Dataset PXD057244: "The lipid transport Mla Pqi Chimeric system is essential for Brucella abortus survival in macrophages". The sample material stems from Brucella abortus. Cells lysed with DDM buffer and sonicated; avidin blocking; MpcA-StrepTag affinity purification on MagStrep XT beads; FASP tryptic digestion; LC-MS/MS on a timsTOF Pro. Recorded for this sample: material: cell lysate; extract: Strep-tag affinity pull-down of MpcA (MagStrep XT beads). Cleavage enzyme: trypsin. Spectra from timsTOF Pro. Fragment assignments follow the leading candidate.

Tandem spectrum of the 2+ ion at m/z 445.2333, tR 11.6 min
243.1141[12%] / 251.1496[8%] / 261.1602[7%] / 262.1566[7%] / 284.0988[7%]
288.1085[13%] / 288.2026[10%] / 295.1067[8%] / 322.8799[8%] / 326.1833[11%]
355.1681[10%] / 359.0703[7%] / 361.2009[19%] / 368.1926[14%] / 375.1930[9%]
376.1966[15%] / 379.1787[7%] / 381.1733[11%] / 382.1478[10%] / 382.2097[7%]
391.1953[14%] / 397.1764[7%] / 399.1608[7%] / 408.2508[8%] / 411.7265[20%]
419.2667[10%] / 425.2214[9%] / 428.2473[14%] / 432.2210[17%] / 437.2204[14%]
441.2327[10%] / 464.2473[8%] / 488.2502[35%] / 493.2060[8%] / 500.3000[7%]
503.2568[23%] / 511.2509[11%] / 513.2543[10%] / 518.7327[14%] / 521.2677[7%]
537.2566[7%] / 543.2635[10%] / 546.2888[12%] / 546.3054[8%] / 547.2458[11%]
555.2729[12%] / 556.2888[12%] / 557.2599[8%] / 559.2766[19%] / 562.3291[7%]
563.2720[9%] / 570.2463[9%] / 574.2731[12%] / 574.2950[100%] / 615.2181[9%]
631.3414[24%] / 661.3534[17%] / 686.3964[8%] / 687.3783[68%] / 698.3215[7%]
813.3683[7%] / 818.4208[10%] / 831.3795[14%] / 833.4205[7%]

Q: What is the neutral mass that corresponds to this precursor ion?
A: Applying (m/z − 1.00728) × 2 yields 888.452 Da.

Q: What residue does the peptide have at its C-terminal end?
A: Lysine, K.

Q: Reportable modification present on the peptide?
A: None.

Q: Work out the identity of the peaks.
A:
432.2210  y5+
503.2568  y6+
574.2950  y7+
687.3783  y8+
818.4208  y9+

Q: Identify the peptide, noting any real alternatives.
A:
* AMIAAGNGGK [near certain, 99%]

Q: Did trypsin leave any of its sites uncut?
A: None were missed.

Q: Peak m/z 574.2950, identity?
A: The peak at m/z 574.2950 belongs to y7+, i.e. the last 7 residues (AAGNGGK), charge 1+.